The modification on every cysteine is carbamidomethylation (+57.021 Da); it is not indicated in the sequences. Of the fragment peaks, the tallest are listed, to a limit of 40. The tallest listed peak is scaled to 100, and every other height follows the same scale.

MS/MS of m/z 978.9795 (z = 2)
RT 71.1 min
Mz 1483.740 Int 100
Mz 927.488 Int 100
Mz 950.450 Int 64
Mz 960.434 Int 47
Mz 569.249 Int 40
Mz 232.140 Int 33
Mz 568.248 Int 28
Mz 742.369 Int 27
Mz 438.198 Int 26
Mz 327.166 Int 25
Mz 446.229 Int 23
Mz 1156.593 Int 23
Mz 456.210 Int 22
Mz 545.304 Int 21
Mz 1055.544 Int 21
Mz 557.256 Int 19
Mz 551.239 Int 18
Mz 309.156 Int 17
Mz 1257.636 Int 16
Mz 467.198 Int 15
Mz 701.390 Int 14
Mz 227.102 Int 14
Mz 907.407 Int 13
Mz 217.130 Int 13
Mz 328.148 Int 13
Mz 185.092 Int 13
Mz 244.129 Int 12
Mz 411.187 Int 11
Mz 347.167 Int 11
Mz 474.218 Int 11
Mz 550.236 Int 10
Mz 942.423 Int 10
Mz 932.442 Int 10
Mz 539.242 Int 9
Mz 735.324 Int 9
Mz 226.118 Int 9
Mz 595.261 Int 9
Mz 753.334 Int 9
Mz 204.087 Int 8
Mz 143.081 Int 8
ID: AATTEPETTQPEGVVVN(+0.98)GR
Probability correct: 0.99
Lower-ranked matches: none
Chemical formula: C81H133N23O33; Calculated monoisotopic mass: 1955.9436 Da; Mass error: +0.4 ppm; Explained intensity: 58%; Source protein: Beta-adducin (ADD2, P35612); Position in protein: 634-652; Neutral mass: 1955.944 Da; Order not fixed by the main ion series: T4-E5, P6-E7, P11-E12, G13-V14, G18-R19
Matched peaks:
Mz 1483.740 Int 100 "y14"
Mz 927.488 Int 100 "y9"
Mz 950.450 Int 64 "n/a"
Mz 960.434 Int 47 "n/a"
Mz 569.249 Int 40 "n/a"
Mz 232.140 Int 33 "y2"
Mz 568.248 Int 28 "n/a"
Mz 742.369 Int 27 "y14++"
Mz 438.198 Int 26 "n/a"
Mz 327.166 Int 25 "b4-H2O"
Mz 446.229 Int 23 "y4"
Mz 1156.593 Int 23 "y11"
Mz 456.210 Int 22 "b5-H2O"
Mz 545.304 Int 21 "y5"
Mz 1055.544 Int 21 "y10"
Mz 557.256 Int 19 "internal-PETTQ"
Mz 551.239 Int 18 "n/a"
Mz 309.156 Int 17 "n/a"
Mz 1257.636 Int 16 "y12"
Mz 467.198 Int 15 "n/a"
Mz 701.390 Int 14 "y7"
Mz 227.102 Int 14 "internal-EP"
Mz 907.407 Int 13 "n/a"
Mz 217.130 Int 13 "n/a"
Mz 328.148 Int 13 "internal-TEP"
Mz 185.092 Int 13 "n/a"
Mz 244.129 Int 12 "b3"
Mz 411.187 Int 11 "n/a"
Mz 347.167 Int 11 "y3"
Mz 474.218 Int 11 "b5"
Mz 550.236 Int 10 "n/a"
Mz 942.423 Int 10 "n/a"
Mz 932.442 Int 10 "n/a"
Mz 539.242 Int 9 "n/a"
Mz 735.324 Int 9 "n/a"
Mz 226.118 Int 9 "b3-H2O"
Mz 595.261 Int 9 "n/a"
Mz 753.334 Int 9 "n/a"
Mz 204.087 Int 8 "n/a"
Mz 143.081 Int 8 "b2"

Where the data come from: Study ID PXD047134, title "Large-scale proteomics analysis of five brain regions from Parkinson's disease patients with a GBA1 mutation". The material is from Homo sapiens. Experimental condition: material: brain tissue; clinical group: idiopathic Parkinson's disease. Proteins were cut into peptides with trypsin. The fragmentation method was HCD, and the measurements were made on Q Exactive HF.